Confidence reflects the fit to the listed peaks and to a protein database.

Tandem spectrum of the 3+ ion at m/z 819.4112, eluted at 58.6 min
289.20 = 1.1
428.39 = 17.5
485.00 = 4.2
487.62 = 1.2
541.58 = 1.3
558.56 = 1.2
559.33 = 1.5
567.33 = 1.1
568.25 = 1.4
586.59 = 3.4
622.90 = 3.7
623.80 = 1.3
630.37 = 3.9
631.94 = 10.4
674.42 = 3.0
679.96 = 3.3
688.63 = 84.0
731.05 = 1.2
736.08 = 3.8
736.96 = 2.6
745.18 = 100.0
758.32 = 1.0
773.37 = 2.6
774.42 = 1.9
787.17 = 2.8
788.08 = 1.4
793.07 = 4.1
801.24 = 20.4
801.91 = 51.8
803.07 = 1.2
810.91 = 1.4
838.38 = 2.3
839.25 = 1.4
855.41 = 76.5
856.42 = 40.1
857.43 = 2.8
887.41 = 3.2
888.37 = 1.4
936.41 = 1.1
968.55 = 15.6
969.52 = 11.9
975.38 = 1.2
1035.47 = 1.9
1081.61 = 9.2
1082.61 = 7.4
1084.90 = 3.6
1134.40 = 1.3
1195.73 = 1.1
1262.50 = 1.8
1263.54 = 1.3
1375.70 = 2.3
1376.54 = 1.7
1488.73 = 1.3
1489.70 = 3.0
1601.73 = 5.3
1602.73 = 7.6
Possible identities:
#1 [TMT6plex]-NT[Formyl]NDANSC[Carbamidomethyl]QIIIPQNQVNR [doubtful]
#2 [TMT6plex]-NTNDANS[Formyl]C[Carbamidomethyl]QIIIPQNQVNR [doubtful]
Labelled peaks, assuming the first:
| m/z | ion |
|---|---|
| 289.20 | y2 |
| 630.37 | y5 |
| 855.41 | y7 |
| 428.39 | y7(2+) |
| 968.55 | y8 |
| 485.00 | y8(2+) |
| 1081.61 | y9 |
| 773.37 | b5 |
| 887.41 | b6 |
| 1262.50 | b9 |
| 631.94 | b9(2+) |
| 1375.70 | b10 |
| 688.63 | b10(2+) |
| 1488.73 | b11 |
| 745.18 | b11(2+) |
| 1601.73 | b12 |
| 801.24 | b12(2+) |
| 838.38 | y7-17 |
| 622.90 | b9-18(2+) |
| 736.08 | b11-18(2+) |
| 674.42 | a4 |
| 839.25 | y7-17 isotope |
| 856.42 | y7 isotope |
| 888.37 | b6 isotope |
| 969.52 | y8 isotope |
| 1082.61 | y9 isotope |
| 1263.54 | b9 isotope |
| 1376.54 | b10 isotope |

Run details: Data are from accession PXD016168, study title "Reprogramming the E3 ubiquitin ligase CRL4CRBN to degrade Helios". The sample material stems from Homo sapiens. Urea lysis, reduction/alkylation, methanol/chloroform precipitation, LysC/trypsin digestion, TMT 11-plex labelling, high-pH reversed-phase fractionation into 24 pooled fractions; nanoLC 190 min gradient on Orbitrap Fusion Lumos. Sample conditions: run type: fraction series; strain: Jurkat; material: cells; health: T-cell acute lymphoblastic leukemia cell line; time: 4 hours; tmt channels: vehicle (DMSO) x3, ALV1 1 µM, ALV2 1 µM; fraction: 2. Digestion of the proteins employed trypsin. Which instrument and fragmentation? Orbitrap Fusion Lumos and CID. MS2 resolution: low (0.5 m/z tolerance).